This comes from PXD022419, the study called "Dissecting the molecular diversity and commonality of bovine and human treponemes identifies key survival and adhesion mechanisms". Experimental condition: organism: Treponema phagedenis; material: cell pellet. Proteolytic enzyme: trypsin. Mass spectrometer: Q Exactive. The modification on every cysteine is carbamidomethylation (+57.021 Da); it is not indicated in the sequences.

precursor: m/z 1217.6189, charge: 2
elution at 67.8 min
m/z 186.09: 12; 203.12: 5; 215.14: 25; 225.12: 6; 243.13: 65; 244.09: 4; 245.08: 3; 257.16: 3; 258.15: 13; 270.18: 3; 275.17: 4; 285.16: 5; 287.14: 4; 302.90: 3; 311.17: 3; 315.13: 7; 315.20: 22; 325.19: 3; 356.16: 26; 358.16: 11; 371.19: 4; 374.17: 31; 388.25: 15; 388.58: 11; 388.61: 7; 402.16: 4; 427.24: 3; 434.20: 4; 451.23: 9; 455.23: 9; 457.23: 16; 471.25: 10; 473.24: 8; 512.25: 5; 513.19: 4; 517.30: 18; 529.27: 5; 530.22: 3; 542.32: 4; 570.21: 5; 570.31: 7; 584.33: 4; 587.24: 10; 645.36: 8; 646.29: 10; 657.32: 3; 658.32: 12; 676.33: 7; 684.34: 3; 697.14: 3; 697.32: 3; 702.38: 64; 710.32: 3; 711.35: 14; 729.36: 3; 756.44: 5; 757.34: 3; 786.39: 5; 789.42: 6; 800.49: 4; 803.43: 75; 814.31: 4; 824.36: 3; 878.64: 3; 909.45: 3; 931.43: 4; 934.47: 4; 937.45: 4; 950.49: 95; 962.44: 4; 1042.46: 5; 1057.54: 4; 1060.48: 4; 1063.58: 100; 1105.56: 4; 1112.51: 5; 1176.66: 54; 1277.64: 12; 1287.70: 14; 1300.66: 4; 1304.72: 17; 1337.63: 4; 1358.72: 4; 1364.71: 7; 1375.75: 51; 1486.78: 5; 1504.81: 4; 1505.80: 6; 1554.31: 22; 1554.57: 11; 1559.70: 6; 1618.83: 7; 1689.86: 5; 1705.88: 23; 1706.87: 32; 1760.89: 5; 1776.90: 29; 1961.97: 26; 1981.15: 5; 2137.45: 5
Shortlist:
#1 ELMVGQASNEAQILFTGQELQK	99%
Theoretical neutral mass: 2433.2210 Da
Precursor mass error: +0.9 ppm
Intensity explained: 73%
Precursor neutral mass: 2433.223 Da
Stretches of unproven order: E1-L2, G5-Q6, Q21-K22
Matched peaks: 1063.58: y9 | 950.49: y8 | 803.43: y7 | 243.13: b2 | 702.38: y6 | 1176.66: y10 | 1375.75: y12 | 1706.87: y15 13C | 374.17: b3 | 1776.90: y16 | 356.16: b3-H2O | 1961.97: y18 | 215.14: a2 | 1705.88: y15 | 517.30: y4 | 1304.72: y11 | 388.25: y3 | 711.35: b7-H2O | 1287.70: y11-NH3 | 258.15: y2-NH3 | 658.32: b6 | 186.09: int GQ | 455.23: b4-H2O | 645.36: y5 | 473.24: b4 | 315.13: int NEA | 1618.83: y14 | 225.12: b2-H2O | 1112.51: b11-H2O | 512.25: b5-H2O | 1486.78: y13-H2O | 285.16: int VGQ | 1042.46: b10-NH3 | 786.39: y7-NH3 | 275.17: y2 | 1504.81: y13 | 371.19: int QEL | 402.16: int ASNE | 244.09: int NE | 1358.72: y12-NH3 | 434.20: int FTGQ | 287.14: int QAS | 257.16: y2-H2O | 729.36: b7